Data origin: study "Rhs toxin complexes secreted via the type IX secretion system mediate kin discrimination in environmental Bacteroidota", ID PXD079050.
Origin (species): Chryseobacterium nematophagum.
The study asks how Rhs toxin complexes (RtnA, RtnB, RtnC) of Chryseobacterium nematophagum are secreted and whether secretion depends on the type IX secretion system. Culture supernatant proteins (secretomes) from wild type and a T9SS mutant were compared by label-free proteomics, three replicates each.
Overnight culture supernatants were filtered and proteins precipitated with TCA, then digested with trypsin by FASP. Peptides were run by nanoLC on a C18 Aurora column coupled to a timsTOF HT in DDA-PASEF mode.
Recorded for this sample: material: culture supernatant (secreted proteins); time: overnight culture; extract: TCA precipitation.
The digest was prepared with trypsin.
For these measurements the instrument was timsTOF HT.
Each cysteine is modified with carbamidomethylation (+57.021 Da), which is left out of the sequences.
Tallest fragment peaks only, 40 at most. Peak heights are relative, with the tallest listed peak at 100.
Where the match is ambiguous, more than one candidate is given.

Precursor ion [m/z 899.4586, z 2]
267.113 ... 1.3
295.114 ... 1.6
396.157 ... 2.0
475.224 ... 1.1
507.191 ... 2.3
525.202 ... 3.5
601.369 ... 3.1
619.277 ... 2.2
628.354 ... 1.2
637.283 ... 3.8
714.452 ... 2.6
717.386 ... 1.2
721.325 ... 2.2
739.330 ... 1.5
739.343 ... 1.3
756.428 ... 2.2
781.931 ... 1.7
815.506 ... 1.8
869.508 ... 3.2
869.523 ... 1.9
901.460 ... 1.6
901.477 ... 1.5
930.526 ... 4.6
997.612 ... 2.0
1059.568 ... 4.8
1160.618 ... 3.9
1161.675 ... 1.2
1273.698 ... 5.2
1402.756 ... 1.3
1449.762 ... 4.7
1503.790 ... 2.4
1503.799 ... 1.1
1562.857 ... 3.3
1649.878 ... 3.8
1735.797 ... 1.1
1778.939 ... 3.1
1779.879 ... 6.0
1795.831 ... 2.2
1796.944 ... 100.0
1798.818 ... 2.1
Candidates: {"MYTELTEDTLQNIVK": "99%"}
PTMs: none
Elemental formula: C78H128N18O28S
Theoretical neutral mass: 1796.8866 Da
Error: +8.9 ppm
Explained intensity: 23%
Cleavages seen: 9 of 14
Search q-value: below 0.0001
Species: Chryseobacterium nematophagum
Measured neutral mass: 1796.903 Da
Residues whose order the peaks leave open: M1-Y2, Q11-K15
Peak labels: 601.369 (y5); 714.452 (y6); 815.506 (y7); 930.526 (y8); 1059.568 (y9); 1160.618 (y10); 1273.698 (y11); 1402.756 (y12); 1503.790 (y13); 295.114 (b2); 396.157 (b3); 525.202 (b4); 739.330 (b6); 628.354 (y11-18^2); 507.191 (b4-18); 721.325 (b6-18); 267.113 (a2)